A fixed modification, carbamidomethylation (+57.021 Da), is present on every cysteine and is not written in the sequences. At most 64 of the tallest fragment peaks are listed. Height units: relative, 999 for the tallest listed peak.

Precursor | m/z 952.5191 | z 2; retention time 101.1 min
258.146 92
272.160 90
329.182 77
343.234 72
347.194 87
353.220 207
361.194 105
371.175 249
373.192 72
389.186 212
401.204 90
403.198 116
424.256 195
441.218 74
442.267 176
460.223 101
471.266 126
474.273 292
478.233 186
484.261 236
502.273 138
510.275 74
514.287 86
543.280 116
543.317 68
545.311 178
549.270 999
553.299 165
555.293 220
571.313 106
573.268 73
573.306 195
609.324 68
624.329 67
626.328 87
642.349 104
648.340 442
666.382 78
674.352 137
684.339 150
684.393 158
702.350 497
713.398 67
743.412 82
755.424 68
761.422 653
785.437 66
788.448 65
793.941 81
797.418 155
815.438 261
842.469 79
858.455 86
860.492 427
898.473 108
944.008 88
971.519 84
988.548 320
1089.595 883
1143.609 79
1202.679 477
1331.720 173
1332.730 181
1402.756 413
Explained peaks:
ion	m/z
y3+ +AEK	347.194
y4+ +M	478.233
y5+ +A	549.270
y6+ +V	648.340
y7+ +L	761.422
y8+ +V	860.492
y9+ +Q	988.548
y10+ +T	1089.595
y11+ +L	1202.679
y12+ +E	1331.720
y13+ +A	1402.756
b4+	389.186
b5+ +L	502.273
b6+ +A	573.306
b7+ +E	702.350
b8+ +L	815.438
b11+ +TQV	1143.609
y2-H2O+	258.146
y3-H2O+	329.182
y4-H2O+	460.223
y7-H2O+	743.412
y9-NH3+	971.519
y16-H2O++	858.455
b4-H2O+	371.175
b5-H2O+	484.261
b6-H2O+	555.293
b7-H2O+	684.339
b8-H2O+	797.418
b9-H2O+	898.473
a5+	474.273
a6+	545.311
a7+	674.352
precursor-NH3++	944.008
int(SLA)	272.160
int(VAMA)	373.192
int(SLAE)	401.204
int(MSLA)	403.198
int(LTQV)	442.267
y12+ isotope	1332.730
Interpretation: GLMSLAELTQVLVAMAEK
Estimated confidence: very strong, 99%
Other contenders: none close
Theoretical neutral mass: 1903.0159 Da | Share of listed intensity explained: 79% | Bond coverage: 12 of 17 | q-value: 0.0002 | Order taken from the database: G1-S4, A16-K18

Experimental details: The biological material was derived from Adineta vaga. Experimental condition: material: whole animal soluble protein extract. The protein sample was treated with trypsin for digestion. Spectra from timsTOF Pro.